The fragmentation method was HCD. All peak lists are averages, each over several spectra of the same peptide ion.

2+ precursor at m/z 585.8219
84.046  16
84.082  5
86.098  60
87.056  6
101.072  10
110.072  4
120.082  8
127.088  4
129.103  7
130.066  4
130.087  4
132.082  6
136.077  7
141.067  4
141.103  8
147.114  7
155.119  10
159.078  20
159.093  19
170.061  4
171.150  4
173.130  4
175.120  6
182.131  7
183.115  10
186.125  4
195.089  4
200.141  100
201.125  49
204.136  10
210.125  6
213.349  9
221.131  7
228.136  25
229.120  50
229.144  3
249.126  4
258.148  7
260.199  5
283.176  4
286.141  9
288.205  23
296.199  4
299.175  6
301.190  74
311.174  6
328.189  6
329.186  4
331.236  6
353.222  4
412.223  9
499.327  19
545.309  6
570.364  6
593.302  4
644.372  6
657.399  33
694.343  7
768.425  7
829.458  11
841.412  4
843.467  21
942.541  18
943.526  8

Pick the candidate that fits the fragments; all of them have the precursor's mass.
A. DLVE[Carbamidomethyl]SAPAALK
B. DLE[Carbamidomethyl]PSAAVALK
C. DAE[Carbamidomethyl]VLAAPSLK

DLVE[Carbamidomethyl]SAPAALK, choice A. Match counts for b and y ions: 10 for A, 5 for B and 2 for C.

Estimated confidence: 0.99
Peaks accounted for: 147.114 = y1 | 260.199 = y2 | 331.236 = y3 | 499.327 = y5 | 570.364 = y6 | 657.399 = y7 | 843.467 = y8 | 942.541 = y9 | 229.120 = b2 | 328.189 = b3 | 129.103 = y1-H2O | 130.087 = y1-NH3 | 201.125 = a2 | 311.174 = int. APAA | 353.222 = int. PAAL | 84.082 = imm. K-NH3 | 86.098 = imm. L/I